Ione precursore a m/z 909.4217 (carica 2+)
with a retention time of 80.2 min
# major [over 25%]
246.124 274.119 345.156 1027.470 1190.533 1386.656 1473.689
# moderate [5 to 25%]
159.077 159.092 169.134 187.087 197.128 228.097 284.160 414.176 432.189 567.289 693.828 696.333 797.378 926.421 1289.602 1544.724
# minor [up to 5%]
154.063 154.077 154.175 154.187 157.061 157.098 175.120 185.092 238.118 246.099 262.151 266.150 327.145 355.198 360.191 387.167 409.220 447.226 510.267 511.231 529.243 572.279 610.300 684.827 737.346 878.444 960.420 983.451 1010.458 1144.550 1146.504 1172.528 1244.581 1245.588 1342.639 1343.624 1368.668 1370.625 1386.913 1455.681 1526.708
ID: SWASPVYTETEGTFSR - confident, 99%
Mods: none
Molecular formula: C81H116N20O28
Theoretical neutral mass: 1816.8268 Da
Matched intensity: 89%
Bond coverage: 14 of 15
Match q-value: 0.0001
Order not fixed by the main ion series: S1-W2
Assigned peaks:
157.098 → internal SP-CO
159.077 → internal AS
159.092 → imm W
169.134 → internal PV-CO
175.120 → y1+
185.092 → internal SP
197.128 → internal PV
246.124 → a2+
262.151 → y2+
266.150 → internal SPV-H2O
274.119 → b2+
284.160 → internal SPV
327.145 → b3-H2O+
345.156 → b3+
355.198 → internal ASPV
360.191 → internal PVY
409.220 → y3+
414.176 → b4-H2O+
432.189 → b4+
447.226 → internal SPVY
510.267 → y4+
511.231 → b5-H2O+
529.243 → b5+
567.289 → y5+
610.300 → b6-H2O+
684.827 → y12-H2O++
693.828 → y12++
696.333 → y6+
737.346 → y13++
797.378 → y7+
926.421 → y8+
1027.470 → y9+
1172.528 → y10-H2O+
1190.533 → y10+
1289.602 → y11+
1386.656 → y12+
1455.681 → y13-H2O+
1473.689 → y13+
1526.708 → y14-H2O+
1544.724 → y14+

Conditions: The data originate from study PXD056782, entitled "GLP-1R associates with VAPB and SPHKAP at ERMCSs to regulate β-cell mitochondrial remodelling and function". The sample material stems from Rattus norvegicus. Conditions of this sample: material: beta cell line (insulinoma cells); extract: anti-FLAG co-immunoprecipitate, on-bead tryptic digest. The protease here was trypsin. Spectra were recorded on Q Exactive using HCD fragmentation.